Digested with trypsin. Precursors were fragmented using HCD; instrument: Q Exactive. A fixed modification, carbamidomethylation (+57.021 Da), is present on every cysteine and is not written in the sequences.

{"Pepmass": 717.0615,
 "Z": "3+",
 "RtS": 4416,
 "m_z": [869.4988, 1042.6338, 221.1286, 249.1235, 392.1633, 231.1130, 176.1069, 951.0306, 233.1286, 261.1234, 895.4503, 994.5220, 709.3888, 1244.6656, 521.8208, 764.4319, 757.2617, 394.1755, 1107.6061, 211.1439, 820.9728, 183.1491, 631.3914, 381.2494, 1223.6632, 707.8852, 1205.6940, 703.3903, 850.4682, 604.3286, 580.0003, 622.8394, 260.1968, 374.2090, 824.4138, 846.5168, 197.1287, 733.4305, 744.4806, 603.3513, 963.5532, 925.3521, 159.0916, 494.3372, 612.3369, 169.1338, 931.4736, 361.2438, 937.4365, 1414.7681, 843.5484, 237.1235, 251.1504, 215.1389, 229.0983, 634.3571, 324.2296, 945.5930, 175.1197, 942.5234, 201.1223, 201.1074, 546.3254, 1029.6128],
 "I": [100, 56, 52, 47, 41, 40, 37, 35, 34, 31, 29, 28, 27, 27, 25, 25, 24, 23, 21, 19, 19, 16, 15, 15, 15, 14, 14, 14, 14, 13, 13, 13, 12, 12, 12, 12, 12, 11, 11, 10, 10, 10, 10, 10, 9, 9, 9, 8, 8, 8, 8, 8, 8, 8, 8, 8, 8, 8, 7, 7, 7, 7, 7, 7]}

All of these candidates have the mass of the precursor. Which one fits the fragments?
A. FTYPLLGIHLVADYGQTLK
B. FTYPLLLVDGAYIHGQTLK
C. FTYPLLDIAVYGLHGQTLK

FTYPLLGIHLVADYGQTLK, listed as A.

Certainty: 99%
Assigned peaks:
- y_16(2+), 869.4988
- a_2, 221.1286
- b_2, 249.1235
- b_2-H2O, 231.1130
- y_17(2+), 951.0306
- internal-YP-CO, 233.1286
- internal-YP, 261.1234
- y_8, 895.4503
- y_9, 994.5220
- y_6, 709.3888
- y_11, 1244.6656
- y_14(2+), 764.4319
- b_3-H2O, 394.1755
- y_10, 1107.6061
- internal-PL, 211.1439
- y_15(2+), 820.9728
- internal-PL-CO, 183.1491
- internal-PLLGIH, 631.3914
- internal-PLLG, 381.2494
- y_13(2+), 707.8852
- y_16(3+), 580.0003
- y_11(2+), 622.8394
- y_2, 260.1968
- internal-YPL, 374.2090
- y_7, 824.4138
- internal-TL-H2O, 197.1287
- internal-PLLGI, 494.3372
- y_3, 361.2438
- y_13, 1414.7681
- internal-IH, 251.1504
- internal-TL, 215.1389
- y_17(3+), 634.3571
- internal-PLL, 324.2296
- y_17-NH3(2+), 942.5234
- y_5, 546.3254
Likely also present: QEGDDPDPAPYLFVSLEQK (3+), giving y_5 604.3286, b_7 757.2617, y_7 850.4682, b_9 925.3521, y_8 963.5532, y_10 1223.6632